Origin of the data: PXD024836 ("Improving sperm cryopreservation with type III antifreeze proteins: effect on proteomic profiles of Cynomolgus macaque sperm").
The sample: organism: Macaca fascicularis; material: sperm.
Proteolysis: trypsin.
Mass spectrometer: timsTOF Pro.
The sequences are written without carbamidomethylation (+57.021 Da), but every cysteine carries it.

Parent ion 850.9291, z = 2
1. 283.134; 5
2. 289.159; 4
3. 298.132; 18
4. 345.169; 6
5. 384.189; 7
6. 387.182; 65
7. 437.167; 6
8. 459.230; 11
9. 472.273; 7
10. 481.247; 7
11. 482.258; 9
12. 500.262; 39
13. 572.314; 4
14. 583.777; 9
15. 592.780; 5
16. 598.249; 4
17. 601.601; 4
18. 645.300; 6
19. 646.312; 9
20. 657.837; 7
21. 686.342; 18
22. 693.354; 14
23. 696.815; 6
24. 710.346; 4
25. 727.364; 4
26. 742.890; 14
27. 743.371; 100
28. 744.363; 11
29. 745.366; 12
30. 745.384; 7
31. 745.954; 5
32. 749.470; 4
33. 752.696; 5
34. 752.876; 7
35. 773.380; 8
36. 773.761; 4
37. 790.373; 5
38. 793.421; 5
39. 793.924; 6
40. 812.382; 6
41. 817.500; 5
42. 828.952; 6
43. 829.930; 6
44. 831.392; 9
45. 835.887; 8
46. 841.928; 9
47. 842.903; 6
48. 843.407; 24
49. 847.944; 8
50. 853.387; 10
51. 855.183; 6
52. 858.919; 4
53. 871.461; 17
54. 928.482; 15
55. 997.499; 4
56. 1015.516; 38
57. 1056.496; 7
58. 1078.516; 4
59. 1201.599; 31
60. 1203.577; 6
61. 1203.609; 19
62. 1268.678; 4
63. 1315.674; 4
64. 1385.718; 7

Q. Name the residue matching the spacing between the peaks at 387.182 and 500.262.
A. Measured gap 113.080 versus residue mass 113.084: a match to leucine or isoleucine (L/I).

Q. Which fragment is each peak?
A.
- 646.312: y5
- 743.371: y6 +P
- 871.461: y7 +K
- 928.482: y8 +G
- 1015.516: y9 +S
- 1201.599: y10 +W
- 657.837: y11^2 +I
- 1385.718: y12 +A
- 693.354: y12^2
- 742.890: y13^2 +V
- 793.421: y14^2 +T
- 387.182: b4
- 500.262: b5 +I
- 686.342: b6 +W
- 773.380: b7 +S
- 997.499: y9-H2O
- 592.780: y10-NH3^2
- 298.132: b3-H2O
- 482.258: b5-H2O
- 812.382: b8-H2O
- 472.273: a5
- 745.384: a7
- 841.928: parent-H2O^2
- 459.230: internal-WSGK
- 793.924: y14^2 M+1

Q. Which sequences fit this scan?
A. DTVAIWSGKPPLCEK - 0.99

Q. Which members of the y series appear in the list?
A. y5, y6, y7, y8, y9, y10, y11, y12, y13 and y14.